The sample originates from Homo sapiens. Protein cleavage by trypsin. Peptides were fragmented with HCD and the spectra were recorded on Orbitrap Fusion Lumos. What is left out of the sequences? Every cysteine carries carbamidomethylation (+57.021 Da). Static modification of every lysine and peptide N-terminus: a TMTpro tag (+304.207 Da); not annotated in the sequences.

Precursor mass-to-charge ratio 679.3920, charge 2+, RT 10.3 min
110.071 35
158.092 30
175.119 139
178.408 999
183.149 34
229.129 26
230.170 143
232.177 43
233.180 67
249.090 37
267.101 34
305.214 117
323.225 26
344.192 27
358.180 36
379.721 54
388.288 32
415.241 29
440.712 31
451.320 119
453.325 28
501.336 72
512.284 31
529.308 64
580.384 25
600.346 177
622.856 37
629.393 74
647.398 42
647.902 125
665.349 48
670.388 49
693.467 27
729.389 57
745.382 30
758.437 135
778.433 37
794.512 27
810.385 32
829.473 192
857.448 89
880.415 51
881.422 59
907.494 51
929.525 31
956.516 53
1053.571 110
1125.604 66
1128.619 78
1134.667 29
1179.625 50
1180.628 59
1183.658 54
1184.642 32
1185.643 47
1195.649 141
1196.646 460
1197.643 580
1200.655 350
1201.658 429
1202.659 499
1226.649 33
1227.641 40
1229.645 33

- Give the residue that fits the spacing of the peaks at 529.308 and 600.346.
  The residue mass of alanine (A) is 71.037, which matches the gap of 71.038.

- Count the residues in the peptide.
  10 residues in total.

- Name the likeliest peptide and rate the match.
  PVQEAPSVAR [near certain, 99%]

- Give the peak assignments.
  175.12 is y1; 529.31 is y5; 600.35 is y6; 729.39 is y7; 857.45 is y8; 956.52 is y9; 501.34 is b2; 629.39 is b3; 758.44 is b4; 829.47 is b5; 1183.66 is b9; 158.09 is y1-NH3; 229.13 is y2-NH3; 512.28 is y5-NH3; 670.39 is parent-H2O^2+; 305.21 is intact tag

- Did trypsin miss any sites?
  No site was missed.

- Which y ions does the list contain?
  y1, y5, y6, y7, y8 and y9.